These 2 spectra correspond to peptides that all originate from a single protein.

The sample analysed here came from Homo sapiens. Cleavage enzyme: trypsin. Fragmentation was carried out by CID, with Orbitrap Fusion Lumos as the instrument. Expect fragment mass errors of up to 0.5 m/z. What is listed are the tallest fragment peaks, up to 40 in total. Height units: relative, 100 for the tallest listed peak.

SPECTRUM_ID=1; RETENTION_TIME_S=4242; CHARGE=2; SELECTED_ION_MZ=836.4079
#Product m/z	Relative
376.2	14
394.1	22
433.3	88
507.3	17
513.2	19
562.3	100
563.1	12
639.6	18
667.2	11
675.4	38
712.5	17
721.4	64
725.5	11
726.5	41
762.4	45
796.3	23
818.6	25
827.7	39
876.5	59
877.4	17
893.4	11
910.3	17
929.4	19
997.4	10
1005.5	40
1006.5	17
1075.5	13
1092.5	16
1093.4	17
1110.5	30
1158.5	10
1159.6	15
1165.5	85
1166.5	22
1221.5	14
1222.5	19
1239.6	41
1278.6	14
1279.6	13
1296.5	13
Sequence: TEYLC[Carbamidomethyl]ENSLEGK[TMT6plex], confident, 99%
Annotation: 376.2 [y1], 394.1 [b3], 433.3 [y2], 507.3 [b4], 562.3 [y3], 563.1 [y3 isotope], 667.2 [b5], 675.4 [y4], 712.5 [y10-H2O++], 721.4 [y10++], 762.4 [y5], 796.3 [b6], 827.7 [prec-H2O++], 876.5 [y6], 877.4 [y6 isotope], 893.4 [b7-NH3], 910.3 [b7], 997.4 [b8], 1005.5 [y7], 1006.5 [y7 isotope], 1092.5 [b9-H2O], 1093.4 [b9-NH3], 1110.5 [b9], 1165.5 [y8], 1166.5 [y8 isotope], 1221.5 [b10-H2O], 1222.5 [b10-NH3], 1239.6 [b10], 1278.6 [y9], 1279.6 [y9 isotope], 1296.5 [b11]

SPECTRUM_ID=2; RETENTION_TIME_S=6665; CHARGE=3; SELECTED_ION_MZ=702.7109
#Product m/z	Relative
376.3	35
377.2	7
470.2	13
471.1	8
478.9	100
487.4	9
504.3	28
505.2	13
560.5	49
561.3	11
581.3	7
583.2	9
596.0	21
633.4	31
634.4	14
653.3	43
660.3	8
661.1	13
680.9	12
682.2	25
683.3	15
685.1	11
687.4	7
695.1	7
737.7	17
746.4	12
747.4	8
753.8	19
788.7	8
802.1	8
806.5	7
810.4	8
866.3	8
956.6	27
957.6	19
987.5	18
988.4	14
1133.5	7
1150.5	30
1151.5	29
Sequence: ETQELVSEAYPILEQK[TMT6plex], confident, 99%
Annotation: 376.3 [y1], 377.2 [y1 isotope], 470.2 [b4-H2O], 478.9 [y6++], 487.4 [y2-NH3], 504.3 [y2], 560.5 [y7++], 583.2 [b5-H2O], 596.0 [y8++], 633.4 [y3], 634.4 [y3 isotope], 660.3 [y9++], 680.9 [b12++], 682.2 [b6-H2O], 695.1 [y10-H2O++], 737.7 [b13++], 746.4 [y4], 753.8 [y11++], 802.1 [b14++], 810.4 [y12++], 956.6 [y6], 957.6 [y6 isotope], 987.5 [b9], 988.4 [b9 isotope], 1133.5 [b10-NH3], 1150.5 [b10]

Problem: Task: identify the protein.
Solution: Vezatin (VEZT, Q9HBM0).

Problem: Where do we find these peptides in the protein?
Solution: ETQELVSEAYPILEQK (459-474), TEYLCENSLEGK (661-672).

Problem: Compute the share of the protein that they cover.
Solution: Sequence coverage is 4% (28 of 779 residues).